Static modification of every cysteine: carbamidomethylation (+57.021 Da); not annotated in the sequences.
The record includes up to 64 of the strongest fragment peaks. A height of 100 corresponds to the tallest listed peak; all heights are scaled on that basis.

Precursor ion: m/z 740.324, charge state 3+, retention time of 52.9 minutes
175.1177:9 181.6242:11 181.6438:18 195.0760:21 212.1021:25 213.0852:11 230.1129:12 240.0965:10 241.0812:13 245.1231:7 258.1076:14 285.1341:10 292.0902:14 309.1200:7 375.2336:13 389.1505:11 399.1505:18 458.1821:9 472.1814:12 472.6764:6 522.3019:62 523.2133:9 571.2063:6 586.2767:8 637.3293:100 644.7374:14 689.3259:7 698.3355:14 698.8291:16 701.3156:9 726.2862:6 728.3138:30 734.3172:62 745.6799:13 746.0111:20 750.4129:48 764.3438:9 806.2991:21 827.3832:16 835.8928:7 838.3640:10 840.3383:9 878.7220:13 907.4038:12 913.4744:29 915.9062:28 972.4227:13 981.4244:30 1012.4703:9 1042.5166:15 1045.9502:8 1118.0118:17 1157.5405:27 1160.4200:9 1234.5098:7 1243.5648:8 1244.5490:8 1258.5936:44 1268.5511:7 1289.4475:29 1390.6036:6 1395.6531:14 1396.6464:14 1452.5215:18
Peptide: QEMCQFHTDEYIDFLSR
Est. probability: 99%
Elemental formula: C96H139N25O32S2
Calculated mass: 2217.9459 Da
Bonds covered: 14 of 16
Protein: Histone deacetylase RPD3 (RPD3, P32561)
Location: 72-88
Organism: Saccharomyces cerevisiae
Peak labels: {"637.33": "y5", "734.32": "precursor-H2O^3", "522.30": "y4", "750.41": "y6", "1258.59": "y10", "981.42": "y15^2", "1289.45": "b10-NH3", "913.47": "y7", "915.91": "y14^2", "1157.54": "y9", "806.30": "b6-H2O", "1452.52": "b11-NH3", "827.38": "y13-NH3^2", "1042.52": "y8", "1396.65": "y11 isotope", "258.11": "b2", "644.74": "b10-H2O^2", "1395.65": "y11", "698.34": "y11^2", "375.23": "y3", "972.42": "y15-H2O^2", "241.08": "b2-NH3", "230.11": "a2", "472.18": "b7-H2O^2", "389.15": "b3", "240.10": "b2-H2O", "285.13": "internal-FH", "1160.42": "b9-NH3", "175.12": "y1", "1045.95": "y16^2", "835.89": "y13^2", "245.12": "y2-NH3", "689.33": "y11-H2O^2", "472.68": "b7-NH3^2"}

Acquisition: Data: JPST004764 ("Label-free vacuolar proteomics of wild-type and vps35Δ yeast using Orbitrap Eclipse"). In terms of species, the sample is from Saccharomyces cerevisiae. Enzyme used for proteolysis: trypsin. MS/MS on Orbitrap Eclipse, fragmentation by HCD.